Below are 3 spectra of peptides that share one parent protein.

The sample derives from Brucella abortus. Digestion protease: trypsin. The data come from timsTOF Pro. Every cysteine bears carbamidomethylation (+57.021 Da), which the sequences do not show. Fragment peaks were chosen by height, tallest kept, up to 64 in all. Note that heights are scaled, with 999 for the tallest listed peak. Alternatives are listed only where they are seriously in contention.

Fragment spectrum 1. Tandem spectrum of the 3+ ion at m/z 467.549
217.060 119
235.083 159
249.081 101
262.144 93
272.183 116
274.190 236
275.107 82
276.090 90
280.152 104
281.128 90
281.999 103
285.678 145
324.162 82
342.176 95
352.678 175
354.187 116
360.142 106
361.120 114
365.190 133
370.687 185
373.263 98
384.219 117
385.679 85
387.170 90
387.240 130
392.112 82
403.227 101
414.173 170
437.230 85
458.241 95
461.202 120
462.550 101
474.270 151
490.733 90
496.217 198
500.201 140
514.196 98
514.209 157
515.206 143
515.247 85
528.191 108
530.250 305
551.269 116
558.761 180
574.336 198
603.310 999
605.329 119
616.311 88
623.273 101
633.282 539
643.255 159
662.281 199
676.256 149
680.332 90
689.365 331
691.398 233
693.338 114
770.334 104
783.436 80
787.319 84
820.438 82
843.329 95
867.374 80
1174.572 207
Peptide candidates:
- HFGGDFHEAEVR: secure
Marked peaks: [(274.190, "y2"), (370.687, "y6++"), (403.227, "y3"), (474.270, "y4"), (514.209, "b5"), (530.250, "y9++"), (558.761, "y10++"), (603.310, "y5"), (643.255, "b6-H2O")]

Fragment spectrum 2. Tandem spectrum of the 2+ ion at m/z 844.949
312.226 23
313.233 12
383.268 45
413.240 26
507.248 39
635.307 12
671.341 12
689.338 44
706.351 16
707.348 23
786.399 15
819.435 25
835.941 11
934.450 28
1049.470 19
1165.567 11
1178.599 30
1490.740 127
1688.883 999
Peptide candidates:
- VVLAEKDDLAQGTSSR: secure
Marked peaks: [(312.226, "b3"), (383.268, "b4"), (413.240, "int VLAE"), (507.248, "y5"), (635.307, "y6"), (689.338, "y13++"), (706.351, "y7"), (786.399, "y15-H2O++"), (819.435, "y8"), (835.941, "parent-H2O++"), (934.450, "y9"), (1049.470, "y10"), (1490.740, "y14"), (1688.883, "parent")]

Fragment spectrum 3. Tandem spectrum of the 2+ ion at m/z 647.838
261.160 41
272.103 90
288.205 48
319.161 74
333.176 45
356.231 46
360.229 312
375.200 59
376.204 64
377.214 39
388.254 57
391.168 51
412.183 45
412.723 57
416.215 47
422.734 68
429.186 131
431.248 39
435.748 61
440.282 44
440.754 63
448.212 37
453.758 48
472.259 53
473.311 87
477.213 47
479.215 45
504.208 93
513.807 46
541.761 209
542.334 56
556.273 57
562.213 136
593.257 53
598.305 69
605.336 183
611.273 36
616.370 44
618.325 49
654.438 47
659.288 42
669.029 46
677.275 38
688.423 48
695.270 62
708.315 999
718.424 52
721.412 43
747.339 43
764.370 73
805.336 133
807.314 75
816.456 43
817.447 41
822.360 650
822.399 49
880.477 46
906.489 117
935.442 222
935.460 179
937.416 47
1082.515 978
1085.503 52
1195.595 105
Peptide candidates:
- VIFINPYEGDK: secure
Marked peaks: [(261.160, "int IF"), (319.161, "y3"), (360.229, "b3"), (375.200, "int FIN"), (448.212, "y4"), (472.259, "int FINP"), (473.311, "b4"), (504.208, "int NPYE"), (541.761, "y9++"), (562.213, "int PYEGD"), (593.257, "y5-H2O"), (598.305, "y10++"), (611.273, "y5"), (708.315, "y6"), (805.336, "y7-NH3"), (822.360, "y7"), (935.442, "y8"), (1082.515, "y9"), (1195.595, "y10")]

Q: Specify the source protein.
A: D-erythritol 1-phosphate dehydrogenase (eryB, Q2YIQ2).

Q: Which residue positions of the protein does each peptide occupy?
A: VVLAEKDDLAQGTSSR (32-47), VIFINPYEGDK (261-271), HFGGDFHEAEVR (447-458).

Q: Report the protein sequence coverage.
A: 39 of 502 residues; coverage 8%.